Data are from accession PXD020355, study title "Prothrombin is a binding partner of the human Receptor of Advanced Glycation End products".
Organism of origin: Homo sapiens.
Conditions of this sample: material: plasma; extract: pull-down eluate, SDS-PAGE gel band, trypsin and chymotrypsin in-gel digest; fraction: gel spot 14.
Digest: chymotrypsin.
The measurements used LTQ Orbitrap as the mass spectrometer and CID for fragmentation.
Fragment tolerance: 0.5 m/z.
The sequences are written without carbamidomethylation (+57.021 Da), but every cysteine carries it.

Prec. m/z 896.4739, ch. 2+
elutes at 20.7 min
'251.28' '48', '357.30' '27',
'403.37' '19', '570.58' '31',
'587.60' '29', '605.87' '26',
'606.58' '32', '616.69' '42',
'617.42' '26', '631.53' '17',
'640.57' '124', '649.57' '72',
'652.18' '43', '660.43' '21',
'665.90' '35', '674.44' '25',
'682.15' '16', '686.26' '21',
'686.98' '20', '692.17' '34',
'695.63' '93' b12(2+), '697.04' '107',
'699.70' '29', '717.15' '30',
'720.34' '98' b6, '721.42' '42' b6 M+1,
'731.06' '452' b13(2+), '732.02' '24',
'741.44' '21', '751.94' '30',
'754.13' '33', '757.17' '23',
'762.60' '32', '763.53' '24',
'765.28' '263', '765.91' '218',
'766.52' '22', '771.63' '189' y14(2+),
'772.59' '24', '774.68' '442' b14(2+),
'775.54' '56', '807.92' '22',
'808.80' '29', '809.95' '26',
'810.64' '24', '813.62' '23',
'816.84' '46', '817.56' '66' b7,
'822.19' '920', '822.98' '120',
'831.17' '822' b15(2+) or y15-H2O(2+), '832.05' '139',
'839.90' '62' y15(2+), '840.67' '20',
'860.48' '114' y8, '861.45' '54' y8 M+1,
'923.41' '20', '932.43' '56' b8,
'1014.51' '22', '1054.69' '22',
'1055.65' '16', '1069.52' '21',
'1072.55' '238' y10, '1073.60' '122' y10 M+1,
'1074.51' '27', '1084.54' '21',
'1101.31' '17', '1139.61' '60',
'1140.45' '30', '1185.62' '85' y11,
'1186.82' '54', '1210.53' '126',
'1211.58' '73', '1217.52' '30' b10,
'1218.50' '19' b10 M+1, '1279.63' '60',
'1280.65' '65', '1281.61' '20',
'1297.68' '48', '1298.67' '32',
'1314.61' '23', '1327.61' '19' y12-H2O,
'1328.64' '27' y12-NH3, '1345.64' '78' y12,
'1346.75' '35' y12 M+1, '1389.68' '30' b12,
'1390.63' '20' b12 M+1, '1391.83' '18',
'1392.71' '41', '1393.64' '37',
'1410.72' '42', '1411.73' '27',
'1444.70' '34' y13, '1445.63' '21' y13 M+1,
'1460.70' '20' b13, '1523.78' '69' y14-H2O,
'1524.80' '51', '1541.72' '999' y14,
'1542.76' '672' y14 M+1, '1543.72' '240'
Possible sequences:
* IHPVCLPDRETAASLL - confident
Formula: C78H130N22O24S; Monoisotopic mass: 1790.9349 Da; Mass error: -0.9 ppm; Cleavages seen: 12 of 15; Source protein: Prothrombin (F2, P00734); Protein's organism: Homo sapiens; Precursor neutral mass: 1790.933 Da; Order taken from the database: R9-E10, T11-A12